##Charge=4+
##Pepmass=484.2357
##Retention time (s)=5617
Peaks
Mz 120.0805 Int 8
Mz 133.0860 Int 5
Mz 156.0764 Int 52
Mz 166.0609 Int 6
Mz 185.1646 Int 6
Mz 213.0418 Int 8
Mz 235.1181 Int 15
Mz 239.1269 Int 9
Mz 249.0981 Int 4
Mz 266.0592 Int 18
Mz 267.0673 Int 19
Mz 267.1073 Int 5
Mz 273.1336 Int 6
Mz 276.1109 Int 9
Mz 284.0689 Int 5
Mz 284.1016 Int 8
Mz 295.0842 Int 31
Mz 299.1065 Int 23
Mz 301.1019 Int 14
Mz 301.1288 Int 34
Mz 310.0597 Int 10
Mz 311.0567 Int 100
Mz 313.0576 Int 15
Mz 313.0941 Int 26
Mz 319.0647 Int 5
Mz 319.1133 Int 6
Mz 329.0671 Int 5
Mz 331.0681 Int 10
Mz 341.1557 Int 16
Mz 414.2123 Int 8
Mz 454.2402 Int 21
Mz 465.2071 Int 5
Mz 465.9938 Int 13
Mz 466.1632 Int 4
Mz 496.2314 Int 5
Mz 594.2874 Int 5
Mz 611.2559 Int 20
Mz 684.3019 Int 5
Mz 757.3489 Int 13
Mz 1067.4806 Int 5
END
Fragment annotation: 156.0764 = y1 +H, 341.1557 = y3 +GQ, 454.2402 = y4 +L, 301.1288 = b2 +YH, 414.2123 = b3 +I, 757.3489 = b6 +DLD, 496.2314 = b8^2 +PH, 684.3019 = b11^2 +FND, 267.1073 = y2-NH3, 273.1336 = a2, 611.2559 = PHFND internal, 120.0805 = immonium F
Best candidate: YHIDLDPHFNDILGQH
Certainty: 99%
Modified residues: none; Formula: C88H124N24O26; Explained intensity: 33%; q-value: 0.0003; Neutral mass: 1932.914 Da; Cleavage: one end was not made by the enzyme

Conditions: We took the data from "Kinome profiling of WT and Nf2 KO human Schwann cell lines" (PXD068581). The analysed material came from Homo sapiens. Conditions of this sample: strain: hTERT ipn02.3 2lambda Schwann cell line; material: cultured Schwann cells; genotype: NF2 knockout; clone: NF2 knockout clone 3; medium: DMEM with 10% fetal bovine serum; extract: multiplexed kinase inhibitor bead (MIB) enrichment. The digesting enzyme was trypsin. Acquisition details: instrument Q Exactive HF, fragmentation HCD.